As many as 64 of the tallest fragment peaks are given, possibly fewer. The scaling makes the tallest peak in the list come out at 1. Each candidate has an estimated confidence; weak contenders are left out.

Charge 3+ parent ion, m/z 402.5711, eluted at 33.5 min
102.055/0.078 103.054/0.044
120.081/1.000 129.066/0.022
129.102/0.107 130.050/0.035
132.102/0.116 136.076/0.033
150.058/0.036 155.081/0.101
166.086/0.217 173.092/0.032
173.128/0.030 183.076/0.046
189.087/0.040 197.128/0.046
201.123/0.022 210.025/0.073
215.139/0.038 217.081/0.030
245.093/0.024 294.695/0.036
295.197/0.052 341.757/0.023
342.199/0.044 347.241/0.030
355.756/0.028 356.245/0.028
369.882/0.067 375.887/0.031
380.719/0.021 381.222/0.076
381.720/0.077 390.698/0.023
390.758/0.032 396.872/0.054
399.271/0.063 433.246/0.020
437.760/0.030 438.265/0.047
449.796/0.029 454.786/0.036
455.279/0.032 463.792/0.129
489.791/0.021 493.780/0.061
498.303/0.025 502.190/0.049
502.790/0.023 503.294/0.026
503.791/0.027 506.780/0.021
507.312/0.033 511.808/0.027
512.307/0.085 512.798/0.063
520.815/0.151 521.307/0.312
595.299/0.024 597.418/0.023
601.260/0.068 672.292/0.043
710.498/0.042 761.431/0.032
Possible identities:
  KARKILSENF | 99%
Protein: Dihydroxyacetone phosphate acyltransferase (GNPAT, O15228)
Fragment assignments: {"imm. E": 102.055, "imm. F": 120.081, "y1": 166.086, "internal LS-28": 173.128, "internal SE-28": 189.087, "internal LS": 201.123, "internal SE": 217.081, "b6-17^2": 347.241, "b6^2": 355.756, "b3": 356.245, "b7-17^2": 390.758, "b7^2": 399.271, "b8-18^2": 454.786, "b8-17^2": 455.279, "b8^2": 463.792, "y8^2": 503.791, "b9-18^2": 511.808, "b9-17^2": 512.307, "b9^2": 520.815, "b5": 597.418, "b6": 710.498}

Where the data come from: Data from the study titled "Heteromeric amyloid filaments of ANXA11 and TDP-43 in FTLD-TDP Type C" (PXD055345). The specimen is from Homo sapiens. Experimental condition: material: prefrontal cortex, sarkosyl-insoluble filament extract; clinical group: FTLD-TDP type C; extract: sarkosyl-insoluble, chymotrypsin digest; fraction: 1. enzyme=chymotrypsin. MS instrument: Q Exactive Plus | fragmentation: HCD.